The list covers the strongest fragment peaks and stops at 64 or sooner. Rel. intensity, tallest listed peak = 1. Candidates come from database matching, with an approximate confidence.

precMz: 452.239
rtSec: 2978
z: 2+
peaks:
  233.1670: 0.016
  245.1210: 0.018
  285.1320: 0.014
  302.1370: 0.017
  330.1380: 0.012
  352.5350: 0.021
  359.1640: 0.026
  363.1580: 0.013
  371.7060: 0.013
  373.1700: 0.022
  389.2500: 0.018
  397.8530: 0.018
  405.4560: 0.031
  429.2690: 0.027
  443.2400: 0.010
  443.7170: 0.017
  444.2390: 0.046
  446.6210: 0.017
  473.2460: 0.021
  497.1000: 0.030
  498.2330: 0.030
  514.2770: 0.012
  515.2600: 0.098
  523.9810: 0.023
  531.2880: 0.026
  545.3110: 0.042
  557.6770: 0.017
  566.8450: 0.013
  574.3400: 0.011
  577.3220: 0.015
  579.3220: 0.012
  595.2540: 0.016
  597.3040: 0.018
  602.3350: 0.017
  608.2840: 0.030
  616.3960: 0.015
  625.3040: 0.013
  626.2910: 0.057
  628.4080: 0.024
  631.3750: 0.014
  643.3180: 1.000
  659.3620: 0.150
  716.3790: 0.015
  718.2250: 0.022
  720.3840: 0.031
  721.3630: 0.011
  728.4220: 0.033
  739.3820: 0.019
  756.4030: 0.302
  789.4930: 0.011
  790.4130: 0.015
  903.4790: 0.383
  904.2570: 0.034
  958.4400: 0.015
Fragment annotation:
245.1210,y2 +PE
302.1370,y3 +G
359.1640,y4 +G
515.2600,y5 +R
643.3180,y6 +Q
545.3110,b4
602.3350,b5 +G
659.3620,b6 +G
756.4030,b7 +P
498.2330,y5-NH3
625.3040,y6-H2O
626.2910,y6-NH3
739.3820,b7-NH3
233.1670,a2
574.3400,a5
631.3750,a6
728.4220,a7
443.2400,parent-H2O²⁺
443.7170,parent-NH3²⁺
903.4790,parent
Proposed sequence: FIQRGGPE, probability 0.99
Mods: none | Theoretical neutral mass: 902.4610 Da | Explained intensity: 77% | Bond coverage: 6 of 7 | Organism: Homo sapiens | Observed mass: 902.463 Da | Order not shown by the fragments: F1-I2

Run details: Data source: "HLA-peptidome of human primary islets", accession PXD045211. Organism: Homo sapiens. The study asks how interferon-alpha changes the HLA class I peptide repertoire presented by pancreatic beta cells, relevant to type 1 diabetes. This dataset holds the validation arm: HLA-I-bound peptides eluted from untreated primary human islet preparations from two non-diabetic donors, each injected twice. Experimental condition: material: pancreatic islets; clinical group: non-diabetic donor; treatment: none (untreated); extract: HLA class I-bound peptides (W6/32 immunoprecipitation). Note that the peptides were measured with no protease digestion. For these measurements the instrument was timsTOF SCP.